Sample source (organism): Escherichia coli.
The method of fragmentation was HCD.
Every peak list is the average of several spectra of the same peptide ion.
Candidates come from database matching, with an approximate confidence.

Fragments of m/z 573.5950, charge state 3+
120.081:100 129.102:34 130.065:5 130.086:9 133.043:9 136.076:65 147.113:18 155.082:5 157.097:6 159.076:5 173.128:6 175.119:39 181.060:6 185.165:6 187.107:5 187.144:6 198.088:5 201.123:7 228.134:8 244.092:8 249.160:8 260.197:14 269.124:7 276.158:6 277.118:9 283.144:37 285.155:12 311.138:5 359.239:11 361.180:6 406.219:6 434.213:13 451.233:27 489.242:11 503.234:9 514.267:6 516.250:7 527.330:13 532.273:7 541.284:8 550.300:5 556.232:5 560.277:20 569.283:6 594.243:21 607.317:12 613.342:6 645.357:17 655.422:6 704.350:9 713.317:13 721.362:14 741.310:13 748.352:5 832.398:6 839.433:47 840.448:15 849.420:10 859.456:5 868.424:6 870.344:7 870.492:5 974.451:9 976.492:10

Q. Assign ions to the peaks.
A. immonium F = 120.081; GV-CO internal = 129.102; immonium C(cam) = 133.043; b3++ = 136.076; GV internal = 157.097; y1+ = 175.119; FE internal = 277.118; y6++ = 361.180; a4+ = 406.219; b4+ = 434.213; y3+ = 451.233; y4+ = 550.300; b5+ = 594.243; y5+ = 607.317; a6+ = 713.317; y6+ = 721.362; b6+ = 741.310; y7-NH3+ = 832.398; y7+ = 849.420; b7+ = 870.344

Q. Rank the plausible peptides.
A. RGGYC(cam)FEQNGVFER
How sure: 99%

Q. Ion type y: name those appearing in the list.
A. y1, y3, y4, y5, y6 and y7.

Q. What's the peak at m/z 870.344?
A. m/z 870.344, ion b7+, the first 7 residues (RGGYCFE), charge 1+.

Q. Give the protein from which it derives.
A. Arylamine N-acetyltransferase (nhoA, P77567), residues 65 to 78.